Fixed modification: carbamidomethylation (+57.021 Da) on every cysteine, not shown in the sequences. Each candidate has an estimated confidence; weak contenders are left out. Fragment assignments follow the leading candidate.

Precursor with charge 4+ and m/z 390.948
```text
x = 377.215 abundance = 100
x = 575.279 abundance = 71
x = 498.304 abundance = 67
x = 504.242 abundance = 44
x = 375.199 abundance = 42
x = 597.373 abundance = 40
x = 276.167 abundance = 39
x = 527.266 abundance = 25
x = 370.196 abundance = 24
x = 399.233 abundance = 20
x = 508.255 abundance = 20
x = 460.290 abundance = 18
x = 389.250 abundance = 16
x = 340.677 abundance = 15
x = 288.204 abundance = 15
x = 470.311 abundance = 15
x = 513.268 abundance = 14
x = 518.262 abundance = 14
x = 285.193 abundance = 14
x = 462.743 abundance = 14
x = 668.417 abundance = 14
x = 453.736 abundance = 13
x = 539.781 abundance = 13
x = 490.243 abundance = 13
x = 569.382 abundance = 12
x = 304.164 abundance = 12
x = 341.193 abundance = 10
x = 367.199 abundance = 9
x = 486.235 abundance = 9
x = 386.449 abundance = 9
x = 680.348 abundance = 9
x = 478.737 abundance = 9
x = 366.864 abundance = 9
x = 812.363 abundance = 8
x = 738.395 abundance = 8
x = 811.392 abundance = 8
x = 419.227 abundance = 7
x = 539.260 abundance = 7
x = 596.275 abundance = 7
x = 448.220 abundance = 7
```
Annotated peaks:
276.167	y(2) +TR
377.215	y(3) +T
508.255	y(4) +M
419.227	b(7)++
462.743	b(8)++ +S
527.266	b(9)++ +E
490.243	y(4)-H2O
367.199	b(6)-NH3++
453.736	b(8)-H2O++
518.262	b(9)-H2O++
386.449	precursor-H2O++++
Best match: LKLEHESSEMTTR
Confidence: probable
Could also be: none in contention
PTMs: none
Theoretical neutral mass: 1559.7614 Da
Explained intensity: 32%
Source protein: Transcription termination factor Rho (rho, Q1D0P8)
Position in protein: 150-162
Species: Myxococcus xanthus
Residues whose order the peaks leave open: L1-S7, T12-R13
Apparently also in the isolation window: IREVVAEAER, 3+, precursor 391.22. Ions: y(2) 304.164, y(3) 375.199, b(3) 399.233, b(4) 498.304, y(4) 504.242, y(5) 575.279, b(5) 597.373

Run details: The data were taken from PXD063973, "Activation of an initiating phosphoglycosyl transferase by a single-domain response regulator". Sampled organism(s): Myxococcus xanthus DK 1622. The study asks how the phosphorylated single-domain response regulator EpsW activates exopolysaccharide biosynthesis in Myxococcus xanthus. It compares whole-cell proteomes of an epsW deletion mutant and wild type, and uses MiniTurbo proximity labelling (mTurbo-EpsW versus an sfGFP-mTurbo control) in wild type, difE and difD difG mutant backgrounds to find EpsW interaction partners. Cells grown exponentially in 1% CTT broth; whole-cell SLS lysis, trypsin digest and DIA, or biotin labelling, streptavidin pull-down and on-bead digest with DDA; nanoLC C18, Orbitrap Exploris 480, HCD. Sample details: strain: DK1622 background; material: cells. Enzyme used for proteolysis: trypsin. MS/MS on Orbitrap Exploris 480, fragmentation by HCD.